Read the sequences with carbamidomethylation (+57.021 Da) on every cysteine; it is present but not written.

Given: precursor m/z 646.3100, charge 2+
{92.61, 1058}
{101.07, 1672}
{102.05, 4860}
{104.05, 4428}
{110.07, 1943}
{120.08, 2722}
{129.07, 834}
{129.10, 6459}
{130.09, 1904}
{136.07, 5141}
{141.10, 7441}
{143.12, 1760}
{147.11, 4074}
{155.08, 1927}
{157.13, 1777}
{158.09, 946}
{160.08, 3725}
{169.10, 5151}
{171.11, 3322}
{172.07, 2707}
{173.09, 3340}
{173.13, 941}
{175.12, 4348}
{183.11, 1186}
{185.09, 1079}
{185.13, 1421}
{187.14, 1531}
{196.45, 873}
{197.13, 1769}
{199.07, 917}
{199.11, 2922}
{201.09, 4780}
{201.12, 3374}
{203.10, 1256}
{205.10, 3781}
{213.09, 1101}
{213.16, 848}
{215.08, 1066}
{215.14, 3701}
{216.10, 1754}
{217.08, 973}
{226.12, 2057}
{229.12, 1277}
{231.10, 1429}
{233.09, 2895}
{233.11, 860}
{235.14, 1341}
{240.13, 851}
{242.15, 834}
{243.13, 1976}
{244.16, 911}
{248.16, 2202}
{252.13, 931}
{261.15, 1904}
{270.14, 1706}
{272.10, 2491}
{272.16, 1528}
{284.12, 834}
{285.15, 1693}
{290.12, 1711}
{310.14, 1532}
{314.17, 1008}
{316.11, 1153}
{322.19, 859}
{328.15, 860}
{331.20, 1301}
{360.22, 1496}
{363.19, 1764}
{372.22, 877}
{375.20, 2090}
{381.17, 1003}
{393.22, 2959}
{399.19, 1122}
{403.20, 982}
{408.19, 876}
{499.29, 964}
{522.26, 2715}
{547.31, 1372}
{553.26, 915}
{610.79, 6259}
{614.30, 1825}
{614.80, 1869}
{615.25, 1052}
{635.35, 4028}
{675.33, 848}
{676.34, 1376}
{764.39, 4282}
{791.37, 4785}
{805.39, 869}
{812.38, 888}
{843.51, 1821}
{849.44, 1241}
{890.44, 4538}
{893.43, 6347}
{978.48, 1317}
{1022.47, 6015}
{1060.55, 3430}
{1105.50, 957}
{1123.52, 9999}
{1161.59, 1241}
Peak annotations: y1 +R (175.12) | y2 +F (322.19) | y3 +A (393.22) | y4 +E (522.26) | y5 +L (635.35) | y6 +E (764.39) | y7 +E (893.43) | y8 +E (1022.47) | y9 +T (1123.52) | y10²⁺ +P (610.79) | b2 +AP (169.10) | b3 +T (270.14) | b4 +E (399.19) | y1-NH3 (158.09) | y9-H2O (1105.50) | y9-H2O²⁺ (553.26) | b3-H2O (252.13) | b4-H2O (381.17) | a2 (141.10) | a3 (242.15) | int. PTE-H2O (310.14) | int. LEA (314.17) | int. PTE (328.15) | E immonium (102.05) | F immonium (120.08)
Top hit: APTEEELEAFR (99%)
Modifications: none; Calculated mass: 1290.6092 Da; Mass error: -2.9 ppm; Matched intensity: 35%; Backbone bonds with an ion: 10 of 10; Protein match: Pre-mRNA-splicing factor SLU7 (SLU7, A0A671UEJ5); Residues: 555-565; Organism: Sparus aurata; Order taken from the database: none

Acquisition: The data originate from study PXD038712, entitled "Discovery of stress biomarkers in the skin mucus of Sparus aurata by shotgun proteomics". The sample is from Sparus aurata. The sample: material: skin mucus; treatment: repeated net-handling. Proteins were proteolysed with trypsin. The mass spectrometer used for acquisition was Q Exactive.